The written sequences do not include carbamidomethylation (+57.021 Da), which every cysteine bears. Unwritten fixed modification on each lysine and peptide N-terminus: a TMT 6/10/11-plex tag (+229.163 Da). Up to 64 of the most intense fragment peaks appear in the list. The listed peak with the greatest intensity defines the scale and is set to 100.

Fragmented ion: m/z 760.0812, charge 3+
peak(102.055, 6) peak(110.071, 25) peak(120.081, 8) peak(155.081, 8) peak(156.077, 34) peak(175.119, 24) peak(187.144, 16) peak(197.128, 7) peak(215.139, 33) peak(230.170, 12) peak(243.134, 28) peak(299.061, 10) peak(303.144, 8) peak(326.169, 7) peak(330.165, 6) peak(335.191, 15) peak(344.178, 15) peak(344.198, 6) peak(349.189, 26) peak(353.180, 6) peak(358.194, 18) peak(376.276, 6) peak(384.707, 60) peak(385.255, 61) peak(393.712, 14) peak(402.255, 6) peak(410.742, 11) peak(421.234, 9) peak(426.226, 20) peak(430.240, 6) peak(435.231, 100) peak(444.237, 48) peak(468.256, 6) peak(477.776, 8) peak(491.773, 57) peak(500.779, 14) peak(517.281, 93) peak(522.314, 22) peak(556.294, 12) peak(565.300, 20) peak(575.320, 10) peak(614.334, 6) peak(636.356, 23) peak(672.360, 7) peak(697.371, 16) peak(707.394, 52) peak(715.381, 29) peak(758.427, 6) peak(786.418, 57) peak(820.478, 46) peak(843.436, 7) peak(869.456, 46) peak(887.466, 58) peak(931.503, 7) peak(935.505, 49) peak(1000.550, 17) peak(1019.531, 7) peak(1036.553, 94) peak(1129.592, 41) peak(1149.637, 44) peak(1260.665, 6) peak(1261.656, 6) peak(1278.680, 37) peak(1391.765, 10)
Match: TADPTATLEITDIANHPLR 99%
Calculated mass: 2277.2168 Da
Precursor mass error: +2.2 ppm
Explained intensity: 65%
Protein match: SLH domain-containing protein (DQK91_11995, A0A6P1ZGI0)
Protein's organism: Oceanidesulfovibrio marinus
Neutral mass: 2277.222 Da
Order not fixed by the main ion series: T1-A2, P17-L18
Identified fragments: 102.055 -> immonium E, 110.071 -> immonium H, 175.119 -> y1, 187.144 -> TL-28 internal, 197.128 -> TL-18 internal, 215.139 -> TL internal, 230.170 -> whole tag, 243.134 -> LE internal, 330.165 -> ITD internal, 385.255 -> y3, 402.255 -> b2, 410.742 -> y7^2, 468.256 -> y8^2, 517.281 -> b3, 522.314 -> y4, 575.320 -> y10^2, 614.334 -> b4, 636.356 -> y5, 697.371 -> b5-18, 707.394 -> y6, 715.381 -> b5, 758.427 -> a6, 786.418 -> b6, 820.478 -> y7, 869.456 -> b7-18, 887.466 -> b7, 935.505 -> y8, 1000.550 -> b8, 1019.531 -> y9-17, 1036.553 -> y9, 1129.592 -> b9, 1149.637 -> y10, 1260.665 -> y11-18, 1261.656 -> y11-17, 1278.680 -> y11, 1391.765 -> y12

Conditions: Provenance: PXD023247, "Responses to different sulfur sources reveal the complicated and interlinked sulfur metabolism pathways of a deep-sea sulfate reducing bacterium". The sample under study is from Oceanidesulfovibrio marinus. The sample was digested using trypsin. Instrument used: Q Exactive Plus. Fragmentation used: HCD.